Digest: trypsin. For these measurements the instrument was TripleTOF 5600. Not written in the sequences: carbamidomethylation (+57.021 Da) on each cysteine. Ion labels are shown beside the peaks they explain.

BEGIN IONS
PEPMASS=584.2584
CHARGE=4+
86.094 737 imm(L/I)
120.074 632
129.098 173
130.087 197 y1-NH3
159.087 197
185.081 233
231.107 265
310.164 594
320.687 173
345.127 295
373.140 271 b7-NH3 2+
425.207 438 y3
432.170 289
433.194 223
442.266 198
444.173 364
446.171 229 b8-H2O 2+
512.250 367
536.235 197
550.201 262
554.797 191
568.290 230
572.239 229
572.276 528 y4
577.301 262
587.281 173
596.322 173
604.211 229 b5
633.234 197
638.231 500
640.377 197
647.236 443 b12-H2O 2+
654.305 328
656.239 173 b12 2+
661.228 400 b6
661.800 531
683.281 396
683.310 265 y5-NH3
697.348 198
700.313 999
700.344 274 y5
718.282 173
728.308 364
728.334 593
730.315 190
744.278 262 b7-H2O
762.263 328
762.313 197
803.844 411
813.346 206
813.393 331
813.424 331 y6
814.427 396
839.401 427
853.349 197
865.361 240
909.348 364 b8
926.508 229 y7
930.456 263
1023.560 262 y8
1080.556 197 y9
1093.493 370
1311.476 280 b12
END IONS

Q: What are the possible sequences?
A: GRDDCGTFEDTGPLLQFDYK (confidence 99%)

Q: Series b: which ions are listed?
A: b5, b6, b8 and b12.

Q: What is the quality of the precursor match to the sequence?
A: The deviation from the calculated m/z of 584.2640 is -9.6 ppm.

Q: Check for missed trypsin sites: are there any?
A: 1 found, after R2.

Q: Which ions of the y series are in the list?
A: y3, y4, y5, y6, y7, y8 and y9.